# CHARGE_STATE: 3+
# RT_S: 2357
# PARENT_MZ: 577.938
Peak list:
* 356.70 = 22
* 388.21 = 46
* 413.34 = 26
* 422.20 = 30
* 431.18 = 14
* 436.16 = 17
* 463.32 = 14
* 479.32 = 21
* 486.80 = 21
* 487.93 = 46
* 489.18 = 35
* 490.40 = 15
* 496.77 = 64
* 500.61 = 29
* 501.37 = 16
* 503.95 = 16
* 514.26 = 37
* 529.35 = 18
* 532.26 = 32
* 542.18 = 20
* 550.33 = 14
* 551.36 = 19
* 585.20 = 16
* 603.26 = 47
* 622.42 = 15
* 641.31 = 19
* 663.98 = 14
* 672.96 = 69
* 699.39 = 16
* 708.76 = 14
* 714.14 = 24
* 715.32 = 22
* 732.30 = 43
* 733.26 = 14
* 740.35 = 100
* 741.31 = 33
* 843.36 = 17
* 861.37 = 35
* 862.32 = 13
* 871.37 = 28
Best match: FGHADLVMEENTPSGK
Conf.: almost certain
Also possible: n/a
PTMs: none
Chemical formula: C74H114N20O26S
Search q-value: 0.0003
Protein match: T-complex protein 1 subunit delta (TCDM_09015, V5AR01)
Protein positions: 344-359
Taxon: Trypanosoma cruzi
Assignments: 740.35 -> b7, 672.96 -> b12 2+, 496.77 -> y9 2+, 603.26 -> y6, 388.21 -> y4, 732.30 -> y7, 861.37 -> y8, 489.18 -> y5, 741.31 -> b7 isotope, 500.61 -> b9 2+, 871.37 -> b8, 641.31 -> b6, 436.16 -> b8 2+, 843.36 -> y8-H2O or a8, 622.42 -> b11 2+, 431.18 -> y8 2+, 663.98 -> b12-H2O 2+, 733.26 -> y7 isotope, 862.32 -> y8 isotope

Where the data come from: The origin of the sample is Trypanosoma cruzi Dm28c. Proteolysis was carried out with trypsin. The data come from LTQ Orbitrap XL ETD. The fragment scans are low resolution (about ±0.5 m/z).